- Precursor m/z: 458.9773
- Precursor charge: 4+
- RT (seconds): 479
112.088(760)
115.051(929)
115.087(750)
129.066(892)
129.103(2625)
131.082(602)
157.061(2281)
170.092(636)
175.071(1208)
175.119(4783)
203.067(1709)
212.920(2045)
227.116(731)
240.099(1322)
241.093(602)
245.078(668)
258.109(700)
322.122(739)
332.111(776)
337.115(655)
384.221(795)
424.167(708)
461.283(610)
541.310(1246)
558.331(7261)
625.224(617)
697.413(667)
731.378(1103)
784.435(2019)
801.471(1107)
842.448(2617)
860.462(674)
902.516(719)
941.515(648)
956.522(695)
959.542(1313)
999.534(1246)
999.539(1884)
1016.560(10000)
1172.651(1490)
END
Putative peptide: SDEQNSGVGGTSRPTGKR
Estimated confidence: 0.99
Modified residues: none
Chemical formula: C71H121N27O30
Monoisotopic mass: 1831.8773 Da
Intensity explained: 61%
Bond coverage: 10 of 17
Organism: Corynebacterium glutamicum
Ions assigned: 112.088 [imm(R-NH3)], 115.051 [internal-GG], 175.071 [a2+], 175.119 [y1+], 203.067 [b2+], 240.099 [internal-EQ-H2O], 245.078 [internal-DE], 258.109 [internal-EQ], 332.111 [b3+], 461.283 [y4+], 541.310 [y5-NH3+], 558.331 [y5+], 697.413 [y6-NH3+], 801.471 [y7+], 902.516 [y8+], 959.542 [y9+], 999.534 [y10-NH3+], 1016.560 [y10+], 1172.651 [y12+]

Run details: The analysed material came from Corynebacterium glutamicum ATCC 13032. The sample: strain: ATCC 13032; genotype: wild type; material: cells; medium: glucose minimal medium; time: late exponential phase; treatment: regular iron; dose: 36 µM iron. The digesting enzyme was trypsin. The measurements were made on TripleTOF 6600.